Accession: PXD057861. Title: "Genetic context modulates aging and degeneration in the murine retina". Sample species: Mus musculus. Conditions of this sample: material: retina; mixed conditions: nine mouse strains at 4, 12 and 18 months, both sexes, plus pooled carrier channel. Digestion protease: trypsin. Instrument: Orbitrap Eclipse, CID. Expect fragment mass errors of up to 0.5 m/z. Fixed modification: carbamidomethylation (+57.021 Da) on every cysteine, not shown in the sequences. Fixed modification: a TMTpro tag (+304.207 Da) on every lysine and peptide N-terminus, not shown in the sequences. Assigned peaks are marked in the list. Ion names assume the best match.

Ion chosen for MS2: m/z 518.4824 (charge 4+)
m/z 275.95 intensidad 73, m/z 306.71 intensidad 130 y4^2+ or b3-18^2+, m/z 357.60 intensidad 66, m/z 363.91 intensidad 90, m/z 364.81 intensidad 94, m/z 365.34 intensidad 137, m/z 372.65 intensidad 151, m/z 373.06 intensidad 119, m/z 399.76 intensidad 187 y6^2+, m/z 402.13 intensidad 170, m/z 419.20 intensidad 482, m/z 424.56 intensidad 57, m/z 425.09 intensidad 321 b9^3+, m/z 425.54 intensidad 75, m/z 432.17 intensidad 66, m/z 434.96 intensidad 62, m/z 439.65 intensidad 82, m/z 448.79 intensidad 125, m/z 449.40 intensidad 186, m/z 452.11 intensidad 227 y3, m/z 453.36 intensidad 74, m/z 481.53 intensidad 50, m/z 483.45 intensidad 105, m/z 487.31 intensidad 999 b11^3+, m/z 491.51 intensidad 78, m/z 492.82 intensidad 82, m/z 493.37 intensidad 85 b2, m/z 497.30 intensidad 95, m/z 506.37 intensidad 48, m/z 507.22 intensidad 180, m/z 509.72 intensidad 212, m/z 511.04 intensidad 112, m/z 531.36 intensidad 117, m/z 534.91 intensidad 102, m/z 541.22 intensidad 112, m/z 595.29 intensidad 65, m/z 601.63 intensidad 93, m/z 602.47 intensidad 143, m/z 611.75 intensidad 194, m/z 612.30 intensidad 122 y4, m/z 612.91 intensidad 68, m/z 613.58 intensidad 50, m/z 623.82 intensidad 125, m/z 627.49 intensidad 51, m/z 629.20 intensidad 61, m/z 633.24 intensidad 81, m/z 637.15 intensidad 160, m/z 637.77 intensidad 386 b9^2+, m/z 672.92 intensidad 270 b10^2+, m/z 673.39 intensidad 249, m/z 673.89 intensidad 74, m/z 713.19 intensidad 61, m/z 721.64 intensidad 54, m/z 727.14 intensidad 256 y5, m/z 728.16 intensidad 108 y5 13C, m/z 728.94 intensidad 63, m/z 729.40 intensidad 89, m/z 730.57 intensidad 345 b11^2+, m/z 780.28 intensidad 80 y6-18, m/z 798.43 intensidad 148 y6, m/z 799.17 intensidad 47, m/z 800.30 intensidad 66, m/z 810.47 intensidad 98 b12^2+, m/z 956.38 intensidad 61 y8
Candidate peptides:
#1 STHTHSCSAADCYNR, probability 99%
Matched intensity: 42%
Protein match: Shiftless antiviral inhibitor of ribosomal frameshifting protein homolog (Shfl, Q8CAK3)
Position in protein: 199-213
Species: Mus musculus